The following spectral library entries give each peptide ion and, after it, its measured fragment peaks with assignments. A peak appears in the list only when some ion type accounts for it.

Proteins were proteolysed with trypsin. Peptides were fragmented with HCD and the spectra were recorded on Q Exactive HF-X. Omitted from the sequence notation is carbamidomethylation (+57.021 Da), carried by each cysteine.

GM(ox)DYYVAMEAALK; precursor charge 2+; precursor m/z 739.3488
102.057  490 imm(E) / 129.104  771 y1-H2O
136.078  711 imm(Y) / 147.115  859 y1
205.067  634 b2 / 320.094  999 b3
662.367  313 y6 / 733.403  948 y7
832.472  780 y8 / 995.539  780 y9
1273.633  374 y11
P(correct): 99%

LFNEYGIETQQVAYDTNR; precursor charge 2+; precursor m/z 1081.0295
120.083  160 imm(F) / 136.078  74 imm(Y)
175.121  125 y1 / 216.101  86 TN internal
226.086  109 NE-H2O internal / 233.168  254 a2
244.096  377 NE internal / 261.163  271 b2
262.122  127 FN internal / 289.165  110 y2
375.208  350 b3 / 390.215  518 y3
391.166  150 FNE internal / 407.162  258 NEY internal
464.181  110 NEYG internal / 476.258  141 a4
487.226  121 b4-NH3 / 504.252  363 b4
505.244  639 y4 / 554.230  76 FNEY internal
639.323  154 a5 / 650.292  85 b5-NH3
667.318  111 b5 / 668.309  550 y5
707.312  147 b6-NH3 / 724.338  130 b6
739.347  999 y6 / 809.431  68 a7
820.402  206 b7-NH3 / 837.426  87 b7
838.417  437 y7 / 949.449  120 b8-NH3
966.476  373 y8 / 1094.536  286 y9
1195.586  633 b10 / 1306.619  109 b11-NH3
1307.613  116 y11-NH3 / 1324.631  935 y11
1437.715  205 y12 / 1477.714  85 y13-NH3
1494.740  802 y13 / 1657.808  247 y14
P(correct): 99%